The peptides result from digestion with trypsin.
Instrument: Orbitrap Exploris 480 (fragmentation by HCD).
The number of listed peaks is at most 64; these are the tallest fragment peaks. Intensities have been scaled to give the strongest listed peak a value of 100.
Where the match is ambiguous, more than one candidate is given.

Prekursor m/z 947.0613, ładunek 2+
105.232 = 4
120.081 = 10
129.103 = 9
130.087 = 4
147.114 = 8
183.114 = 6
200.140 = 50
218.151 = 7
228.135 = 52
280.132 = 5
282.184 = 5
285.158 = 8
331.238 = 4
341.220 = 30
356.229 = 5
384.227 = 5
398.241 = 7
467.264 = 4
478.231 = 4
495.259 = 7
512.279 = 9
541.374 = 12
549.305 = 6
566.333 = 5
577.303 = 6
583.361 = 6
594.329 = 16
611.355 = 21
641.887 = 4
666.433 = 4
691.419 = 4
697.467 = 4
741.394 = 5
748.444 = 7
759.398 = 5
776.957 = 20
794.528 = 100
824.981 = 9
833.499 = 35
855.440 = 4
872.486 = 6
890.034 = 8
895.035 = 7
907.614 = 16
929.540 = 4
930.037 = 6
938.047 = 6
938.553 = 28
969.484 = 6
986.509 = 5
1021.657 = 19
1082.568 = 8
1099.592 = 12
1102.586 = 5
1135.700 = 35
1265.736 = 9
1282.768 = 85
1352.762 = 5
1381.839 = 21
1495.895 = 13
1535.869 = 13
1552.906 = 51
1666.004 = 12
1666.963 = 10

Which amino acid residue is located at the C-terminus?
K, that is, lysine.

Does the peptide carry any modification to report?
No reportable modification.

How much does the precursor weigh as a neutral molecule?
Using (m/z − 1.00728) × 2, the mass is 1892.108 Da.

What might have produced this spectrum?
1) NLLGNVFNNIPRPLLAK [0.99]

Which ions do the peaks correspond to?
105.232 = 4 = ?
120.081 = 10 = imm(F)
129.103 = 9 = y1-H2O+
130.087 = 4 = y1-NH3+
147.114 = 8 = y1+
183.114 = 6 = ?
200.140 = 50 = a2+
218.151 = 7 = y2+
228.135 = 52 = b2+
280.132 = 5 = ?
282.184 = 5 = ?
285.158 = 8 = internal-LGN
331.238 = 4 = y3+
341.220 = 30 = b3+
356.229 = 5 = ?
384.227 = 5 = internal-LGNV
398.241 = 7 = b4+
467.264 = 4 = ?
478.231 = 4 = ?
495.259 = 7 = b5-NH3+
512.279 = 9 = ?
541.374 = 12 = y5+
549.305 = 6 = ?
566.333 = 5 = ?
577.303 = 6 = ?
583.361 = 6 = a6+
594.329 = 16 = b6-NH3+
611.355 = 21 = b6+
641.887 = 4 = y11++
666.433 = 4 = ?
691.419 = 4 = y12++
697.467 = 4 = ?
741.394 = 5 = b7-NH3+
748.444 = 7 = y13++
759.398 = 5 = ?
776.957 = 20 = y14++
794.528 = 100 = y7+
824.981 = 9 = y15-NH3++
833.499 = 35 = y15++
855.440 = 4 = b8-NH3+
872.486 = 6 = ?
890.034 = 8 = y16++
895.035 = 7 = ?
907.614 = 16 = y8+
929.540 = 4 = ?
930.037 = 6 = ?
938.047 = 6 = ?
938.553 = 28 = p-NH3++
969.484 = 6 = b9-NH3+
986.509 = 5 = b9+
1021.657 = 19 = y9+
1082.568 = 8 = b10-NH3+
1099.592 = 12 = b10+
1102.586 = 5 = ?
1135.700 = 35 = y10+
1265.736 = 9 = y11-NH3+
1282.768 = 85 = y11+
1352.762 = 5 = b12+
1381.839 = 21 = y12+
1495.895 = 13 = y13+
1535.869 = 13 = y14-NH3+
1552.906 = 51 = y14+
1666.004 = 12 = y15+
1666.963 = 10 = ?